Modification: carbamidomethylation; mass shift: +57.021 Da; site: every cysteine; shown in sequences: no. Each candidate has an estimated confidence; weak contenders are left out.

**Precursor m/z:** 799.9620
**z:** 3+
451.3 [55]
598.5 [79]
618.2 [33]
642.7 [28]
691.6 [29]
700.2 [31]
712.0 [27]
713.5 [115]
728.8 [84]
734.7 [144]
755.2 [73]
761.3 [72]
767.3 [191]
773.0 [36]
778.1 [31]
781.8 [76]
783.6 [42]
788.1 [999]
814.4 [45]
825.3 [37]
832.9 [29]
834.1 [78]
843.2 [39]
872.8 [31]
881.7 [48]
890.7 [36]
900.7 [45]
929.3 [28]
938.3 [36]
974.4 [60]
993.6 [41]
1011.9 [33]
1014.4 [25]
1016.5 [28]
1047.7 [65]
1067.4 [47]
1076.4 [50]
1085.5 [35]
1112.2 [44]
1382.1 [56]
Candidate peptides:
1. DLFELDS(ph)S(ph)EGEDSTDFFER: 95%
PTMs: phosphorylation on S7 and phosphorylation on S8
Chemical formula: C96H138N22O46P2
Calculated mass: 2396.8611 Da
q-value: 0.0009
Protein: Nucleolar complex protein 2 homolog (Noc2l, Q9WV70)
Protein's organism: Mus musculus
Stretches of unproven order: D1-L2, E4-S8, E9-E11, D12-S13, F16-R19
Interpreted peaks:
y4 598.5
y5 713.5
p-98^3 767.3
y6 814.4
y16^2 1011.9
y8 1016.5
b8 1067.4
y17^2 1085.5

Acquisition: Species sampled: Mus musculus. Experimental condition: material: secondary neurospheres (neural stem cells). The protease used was trypsin. Acquisition was done on LTQ Orbitrap. Fragment masses are of low resolution, good to about 0.5 m/z.